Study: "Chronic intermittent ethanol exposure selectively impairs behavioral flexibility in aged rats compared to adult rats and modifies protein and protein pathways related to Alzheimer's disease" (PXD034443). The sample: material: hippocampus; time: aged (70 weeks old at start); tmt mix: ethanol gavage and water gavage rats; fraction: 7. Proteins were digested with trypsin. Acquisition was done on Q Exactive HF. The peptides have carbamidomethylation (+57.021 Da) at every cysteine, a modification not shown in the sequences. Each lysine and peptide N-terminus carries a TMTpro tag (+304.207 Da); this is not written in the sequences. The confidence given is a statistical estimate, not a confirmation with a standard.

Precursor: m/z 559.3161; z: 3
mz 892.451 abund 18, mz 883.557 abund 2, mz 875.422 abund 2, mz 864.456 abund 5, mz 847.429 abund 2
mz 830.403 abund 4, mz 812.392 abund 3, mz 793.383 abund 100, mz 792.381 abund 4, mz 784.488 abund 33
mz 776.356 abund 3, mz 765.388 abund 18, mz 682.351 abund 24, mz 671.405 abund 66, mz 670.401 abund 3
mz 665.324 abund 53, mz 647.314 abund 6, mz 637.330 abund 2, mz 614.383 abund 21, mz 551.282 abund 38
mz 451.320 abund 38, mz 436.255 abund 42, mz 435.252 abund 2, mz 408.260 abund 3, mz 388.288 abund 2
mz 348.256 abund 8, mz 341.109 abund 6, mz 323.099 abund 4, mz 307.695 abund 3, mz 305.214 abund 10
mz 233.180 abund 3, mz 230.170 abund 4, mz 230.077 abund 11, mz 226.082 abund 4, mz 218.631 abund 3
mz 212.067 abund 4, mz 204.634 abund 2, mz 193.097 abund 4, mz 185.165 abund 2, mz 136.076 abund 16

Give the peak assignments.
451.320,y1 +K
614.383,y2 +Y
307.695,y2²⁺
671.405,y3 +G
784.488,y4 +L
883.557,y5 +V
436.255,b1 +M
551.282,b2 +D
665.324,b3 +N
793.383,b4 +Q
892.451,b5 +V
647.314,b3-H2O
776.356,b4-NH3
875.422,b5-NH3
408.260,a1
637.330,a3
765.388,a4
864.456,a5
230.077,int DN
136.076,imm Y
305.214,cleaved tag

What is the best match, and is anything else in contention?
MDNQVLGYK 99%